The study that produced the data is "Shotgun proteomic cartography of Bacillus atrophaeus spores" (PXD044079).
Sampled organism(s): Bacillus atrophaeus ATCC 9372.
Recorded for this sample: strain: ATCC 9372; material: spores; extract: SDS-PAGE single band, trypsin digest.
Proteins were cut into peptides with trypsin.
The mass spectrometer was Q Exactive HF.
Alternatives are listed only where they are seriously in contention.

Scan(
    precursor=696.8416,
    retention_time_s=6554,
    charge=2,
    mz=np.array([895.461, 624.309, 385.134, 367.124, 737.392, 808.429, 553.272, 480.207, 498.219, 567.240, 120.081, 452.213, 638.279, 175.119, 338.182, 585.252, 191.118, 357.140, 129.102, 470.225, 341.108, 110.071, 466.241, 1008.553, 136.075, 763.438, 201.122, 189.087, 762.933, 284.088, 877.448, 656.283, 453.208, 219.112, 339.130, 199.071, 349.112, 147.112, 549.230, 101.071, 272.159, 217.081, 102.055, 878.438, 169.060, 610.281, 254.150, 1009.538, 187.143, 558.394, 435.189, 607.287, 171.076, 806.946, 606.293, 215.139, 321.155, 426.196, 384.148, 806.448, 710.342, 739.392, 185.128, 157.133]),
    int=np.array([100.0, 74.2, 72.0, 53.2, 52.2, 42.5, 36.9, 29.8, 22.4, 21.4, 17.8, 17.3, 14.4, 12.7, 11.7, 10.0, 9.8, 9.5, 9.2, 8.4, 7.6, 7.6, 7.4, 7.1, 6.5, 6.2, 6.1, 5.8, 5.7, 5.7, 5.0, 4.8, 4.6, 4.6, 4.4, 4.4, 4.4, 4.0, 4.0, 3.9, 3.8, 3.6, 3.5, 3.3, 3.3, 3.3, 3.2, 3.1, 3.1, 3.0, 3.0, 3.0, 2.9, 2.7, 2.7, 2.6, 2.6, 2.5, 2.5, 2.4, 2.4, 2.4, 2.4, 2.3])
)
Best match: (-17.03)-QGDTLSAIASQYR (confidence 99%)
PTMs: cyclisation to pyroglutamate on the N-terminus; Elemental formula: C59H93N17O22; Cleavages seen: 11 of 12; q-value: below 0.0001; Protein match: Spore peptidoglycan hydrolase (BATR1942_18690, A0ABN3ZFU9); Residues: 3-15; Neutral mass: 1391.669 Da; Stretches of unproven order: Q1-G2
Assignments:
- 895.461: y8+
- 624.309: y5+
- 385.134: b4+
- 367.124: b4-H2O+
- 737.392: y6+
- 808.429: y7+
- 553.272: y4+
- 480.207: b5-H2O+
- 498.219: b5+
- 567.240: b6-H2O+
- 638.279: b7-H2O+
- 175.119: y1+
- 338.182: y2+
- 585.252: b6+
- 357.140: a4+
- 470.225: a5+
- 466.241: y3+
- 1008.553: y9+
- 136.075: Imm-Y
- 201.122: int. LS
- 189.087: int. DT-CO
- 284.088: b3+
- 877.448: y8-H2O+
- 656.283: b7+
- 199.071: int. DT-H2O
- 101.071: Imm-Q
- 272.159: int. LSA
- 217.081: int. DT
- 878.438: y8-NH3+
- 169.060: b2+
- 254.150: int. LSA-H2O
- 187.143: int. TL-CO
- 607.287: y5-NH3+
- 606.293: y5-H2O+
- 215.139: int. TL
- 321.155: y2-NH3+
- 185.128: int. AI
- 157.133: int. AI-CO